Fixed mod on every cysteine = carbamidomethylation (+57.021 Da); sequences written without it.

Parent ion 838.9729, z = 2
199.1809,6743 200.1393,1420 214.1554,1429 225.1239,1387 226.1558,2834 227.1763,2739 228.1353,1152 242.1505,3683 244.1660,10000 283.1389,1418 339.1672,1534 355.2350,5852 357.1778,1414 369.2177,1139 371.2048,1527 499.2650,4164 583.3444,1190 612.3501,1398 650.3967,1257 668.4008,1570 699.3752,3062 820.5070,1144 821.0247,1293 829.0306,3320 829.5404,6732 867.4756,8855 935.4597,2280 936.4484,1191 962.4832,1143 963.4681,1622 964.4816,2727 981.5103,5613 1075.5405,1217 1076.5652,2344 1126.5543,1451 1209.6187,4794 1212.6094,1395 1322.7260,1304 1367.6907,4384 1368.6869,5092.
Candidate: IIQIDINPASIGAHSK - 99%
Mods: none
Molecular formula: C74H125N21O23
Theoretical neutral mass: 1675.9257 Da
Share of listed intensity explained: 55%
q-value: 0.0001
Observed mass: 1675.931 Da
Marked peaks: 199.18 a2, 200.14 internal-IN-28, 214.16 internal-IQ-28, 227.18 b2, 228.14 internal-IN, 242.15 internal-IQ, 283.14 internal-NPA, 355.24 b3, 357.18 internal-QID, 371.20 y3, 499.27 y5, 583.34 b5, 612.35 y6, 699.38 y7, 867.48 y9, 964.48 y10-17, 981.51 y10, 1076.57 y11-18, 1209.62 y12, 1322.73 y13

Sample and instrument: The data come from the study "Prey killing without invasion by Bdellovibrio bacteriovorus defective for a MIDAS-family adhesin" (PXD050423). The sample: organism: Escherichia coli prey with Bdellovibrio bacteriovorus predator; strain: B. bacteriovorus HD100 Δbd0875 on E. coli S17-1; material: empty bdelloplasts enriched by Percoll gradient; genotype: predator deletion of bd0875 (MIDAS adhesin). Digest: trypsin. Fragmentation by HCD; spectra measured on Q Exactive.